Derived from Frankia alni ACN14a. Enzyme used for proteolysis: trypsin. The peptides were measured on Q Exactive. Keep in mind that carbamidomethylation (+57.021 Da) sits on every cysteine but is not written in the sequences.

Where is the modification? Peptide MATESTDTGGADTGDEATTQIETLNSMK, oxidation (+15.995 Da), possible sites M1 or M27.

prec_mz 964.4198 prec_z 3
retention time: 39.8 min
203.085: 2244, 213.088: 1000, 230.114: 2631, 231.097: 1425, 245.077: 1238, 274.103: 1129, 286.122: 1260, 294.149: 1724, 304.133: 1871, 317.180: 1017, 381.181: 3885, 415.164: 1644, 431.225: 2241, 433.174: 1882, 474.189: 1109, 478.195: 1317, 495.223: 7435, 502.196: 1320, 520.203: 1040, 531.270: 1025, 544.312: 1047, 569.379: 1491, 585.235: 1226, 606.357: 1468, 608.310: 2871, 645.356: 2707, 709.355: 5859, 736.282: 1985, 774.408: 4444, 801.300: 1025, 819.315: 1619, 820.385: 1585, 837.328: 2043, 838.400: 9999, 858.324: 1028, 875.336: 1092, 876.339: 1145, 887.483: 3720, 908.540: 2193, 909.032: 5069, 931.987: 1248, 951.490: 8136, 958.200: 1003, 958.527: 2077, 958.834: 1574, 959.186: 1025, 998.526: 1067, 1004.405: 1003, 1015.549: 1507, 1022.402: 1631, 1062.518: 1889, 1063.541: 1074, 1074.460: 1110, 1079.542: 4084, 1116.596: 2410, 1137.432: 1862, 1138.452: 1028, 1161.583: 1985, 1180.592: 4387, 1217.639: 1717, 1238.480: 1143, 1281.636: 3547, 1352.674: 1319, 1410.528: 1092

Judged by y4 at 495.223, y7 at 838.400 and y8 at 951.490, the fit is to M27 and not to M1. The modification is assigned to M27: MATESTDTGGADTGDEATTQIETLNSM(+15.99)K.

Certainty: firm, 99%
Matched peaks: y2 = 294.149; y3 = 381.181; y4 = 495.223; y5 = 608.310; y6 = 709.355; y7 = 838.400; y8 = 951.490; y9 = 1079.542; y10 = 1180.592; y11 = 1281.636; y12 = 1352.674; b2 = 203.085; b3 = 304.133; b4 = 433.174; b5 = 520.203; b7 = 736.282; b8 = 837.328; b11 = 1022.402; b12 = 1137.432; b13 = 1238.480; b15 = 1410.528; y3-CH4SO = 317.180; y4-CH4SO = 431.225; y4-NH3 = 478.195; y5-CH4SO = 544.312; y6-CH4SO = 645.356; y7-H2O = 820.385; y8-CH4SO = 887.483; y9-NH3 = 1062.518; y9-H2O++ = 531.270; y10-CH4SO = 1116.596; y11-CH4SO = 1217.639; b3-H2O = 286.122; b4-H2O = 415.164; b5-H2O = 502.196; b8-H2O = 819.315; b9-H2O = 876.339; b11-H2O = 1004.405; internal TE-H2O = 213.088; internal TQ = 230.114; internal TE = 231.097; internal DE = 245.077; internal DTG = 274.103